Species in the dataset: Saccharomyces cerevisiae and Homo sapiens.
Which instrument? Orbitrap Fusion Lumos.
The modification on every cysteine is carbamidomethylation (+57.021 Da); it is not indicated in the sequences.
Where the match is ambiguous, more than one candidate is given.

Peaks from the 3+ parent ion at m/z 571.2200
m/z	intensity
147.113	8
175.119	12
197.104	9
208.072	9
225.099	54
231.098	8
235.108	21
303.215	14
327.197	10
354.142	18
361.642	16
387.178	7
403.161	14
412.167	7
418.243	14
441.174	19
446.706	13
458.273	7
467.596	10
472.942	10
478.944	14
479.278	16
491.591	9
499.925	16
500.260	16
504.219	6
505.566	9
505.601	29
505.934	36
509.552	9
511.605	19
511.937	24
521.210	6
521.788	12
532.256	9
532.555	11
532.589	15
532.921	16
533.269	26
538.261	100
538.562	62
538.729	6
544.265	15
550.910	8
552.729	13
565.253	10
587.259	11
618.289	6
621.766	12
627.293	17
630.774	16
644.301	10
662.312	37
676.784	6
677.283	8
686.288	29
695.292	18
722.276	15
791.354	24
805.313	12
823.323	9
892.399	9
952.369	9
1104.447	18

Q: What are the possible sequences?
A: SHESPS(ph)DTEEDDRK
Match confidence: 0.99
Next best: none found

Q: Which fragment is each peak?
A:
ion	m/z
p-H3PO4^3	538.562
b2	225.099
y5	662.312
y4	533.269
y6	791.354
b4	441.174
y12-H3PO4^2	695.292
b3	354.142
b7-H3PO4^2	361.642
y11-H3PO4^2	630.774
b7-H3PO4	722.276
y3	418.243
y2	303.215
y7^2	446.706
y10-H3PO4^2	587.259
y5-H2O	644.301
b9-H3PO4	952.369
y7	892.399
b8-H3PO4	823.323
a2	197.104
y1	147.113
int(TE)	231.098
b8-H3PO4^2	412.167
y6-H2O^2	387.178
y9-H3PO4^2	538.729
y8^2	504.219

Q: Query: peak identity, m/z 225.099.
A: m/z 225.099 is due to b2, that is, the first 2 residues (SH), charge 1+.

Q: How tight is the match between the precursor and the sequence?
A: +0.7 ppm, based on a calculated m/z of 571.2196.